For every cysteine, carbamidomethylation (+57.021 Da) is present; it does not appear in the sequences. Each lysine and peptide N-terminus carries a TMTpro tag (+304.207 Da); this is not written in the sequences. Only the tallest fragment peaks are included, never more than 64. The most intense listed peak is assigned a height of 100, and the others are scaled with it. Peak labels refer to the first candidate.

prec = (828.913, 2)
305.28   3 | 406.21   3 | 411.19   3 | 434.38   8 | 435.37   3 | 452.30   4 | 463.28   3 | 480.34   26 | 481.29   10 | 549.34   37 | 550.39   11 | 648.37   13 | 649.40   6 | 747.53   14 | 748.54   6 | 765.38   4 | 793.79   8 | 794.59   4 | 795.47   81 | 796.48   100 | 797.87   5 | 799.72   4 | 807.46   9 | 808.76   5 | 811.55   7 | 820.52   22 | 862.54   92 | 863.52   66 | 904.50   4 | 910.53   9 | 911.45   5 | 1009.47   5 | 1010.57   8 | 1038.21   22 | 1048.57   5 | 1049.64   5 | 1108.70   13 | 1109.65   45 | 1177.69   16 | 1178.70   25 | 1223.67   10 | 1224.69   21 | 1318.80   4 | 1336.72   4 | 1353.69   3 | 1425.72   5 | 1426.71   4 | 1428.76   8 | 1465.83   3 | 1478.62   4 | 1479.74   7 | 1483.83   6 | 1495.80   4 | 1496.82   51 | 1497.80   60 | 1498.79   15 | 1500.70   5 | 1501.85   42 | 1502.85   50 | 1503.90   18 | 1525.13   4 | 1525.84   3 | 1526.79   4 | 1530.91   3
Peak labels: b5 (862.54), y6 (795.47), b5 13C (863.52), b2 (549.34), y4 (480.34), b7 (1177.69), b4 (747.53), y9 (1108.70), b3 (648.37), b2 13C (550.39), y10 (1223.67), y4 13C (481.29), y7 (910.53), b1 (434.38), b4 13C (748.54), b3 13C (649.40), y7 13C (911.45), y8 (1009.47), b6 (1048.57), y4-NH3 (463.28), b1 13C (435.37)
Likeliest peptide: EDVVDWEGTFR (99%)
Modifications: only the fixed ones
Monoisotopic mass: 1655.8116 Da
Share of listed intensity explained: 42%
Bonds covered: 7 of 10
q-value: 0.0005
Organism: Streptomyces venezuelae

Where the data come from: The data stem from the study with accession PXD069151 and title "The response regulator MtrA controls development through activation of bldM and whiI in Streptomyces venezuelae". Sample source (organism): Streptomyces venezuelae. Mycelium from 5-day agar colonies lysed (SDS, French press, boiling), methanol/chloroform precipitated, trypsin digested, TMT16plex (12 channels) labelled, pooled, high-pH reversed-phase fractionated, analysed on Orbitrap Eclipse with RTS. Recorded for this sample: strain: NRRL B-65442; material: mycelium from agar colonies; time: 5 days; mixed channels: wild type and mtrA deletion, each on MYM agar and R2YE agar; genome: NZ_CP018074.1. Proteins were proteolysed with trypsin. How were the spectra acquired? On Orbitrap Eclipse, using CID. Fragment tolerance: 0.5 m/z.